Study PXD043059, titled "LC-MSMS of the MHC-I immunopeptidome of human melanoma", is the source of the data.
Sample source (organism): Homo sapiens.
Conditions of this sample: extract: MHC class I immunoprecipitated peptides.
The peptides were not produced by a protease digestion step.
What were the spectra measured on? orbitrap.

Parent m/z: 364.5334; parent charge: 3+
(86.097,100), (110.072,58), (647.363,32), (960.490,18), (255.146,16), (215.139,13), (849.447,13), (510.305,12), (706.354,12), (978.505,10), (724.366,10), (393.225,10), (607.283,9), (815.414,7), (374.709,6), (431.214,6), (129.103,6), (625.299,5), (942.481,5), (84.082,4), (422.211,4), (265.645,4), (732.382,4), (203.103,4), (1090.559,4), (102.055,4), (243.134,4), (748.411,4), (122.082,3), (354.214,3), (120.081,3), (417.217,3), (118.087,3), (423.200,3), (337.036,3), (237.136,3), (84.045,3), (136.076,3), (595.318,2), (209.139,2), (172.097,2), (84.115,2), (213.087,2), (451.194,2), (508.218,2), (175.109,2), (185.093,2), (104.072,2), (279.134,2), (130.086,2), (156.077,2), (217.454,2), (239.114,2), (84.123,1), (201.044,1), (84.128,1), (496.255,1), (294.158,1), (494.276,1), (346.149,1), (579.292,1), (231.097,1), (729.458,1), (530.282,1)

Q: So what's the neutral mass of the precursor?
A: Subtract 1.00728 from the m/z and multiply the result by 3: 1090.578 Da.

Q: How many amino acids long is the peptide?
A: Number of residues: 10.

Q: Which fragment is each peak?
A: imm(E-H2O) (84.05), imm(L/I) (86.10), imm(E) (102.06), imm(H) (110.07), y(1) (118.09), int(TT-CO) (175.11), int(TT-H2O) (185.09), int(TT) (203.10), int(ET-H2O) (213.09), a(2) (215.14), int(ET) (231.10), y(2)-H2O (237.14), int(TH) (239.11), b(2) (243.13), y(2) (255.15), int(HGV) (294.16), y(3) (354.21), y(7) 2+ (374.71), int(HGVV) (393.23), y(5) (510.31), y(6) (647.36), y(7) (748.41), y(9)-H2O (960.49), y(9) (978.51)

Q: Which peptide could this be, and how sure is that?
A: IETTHGVVHV
Confidence: 0.99

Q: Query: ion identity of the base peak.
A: The ion observed at m/z 86.097 is imm(L/I). It represents the immonium ion of leucine or isoleucine.

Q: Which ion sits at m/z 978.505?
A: m/z 978.505 is due to y(9), that is, the last 9 residues (ETTHGVVHV), charge 1+.

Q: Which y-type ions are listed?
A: y1, y2, y3, y5, y6, y7 and y9.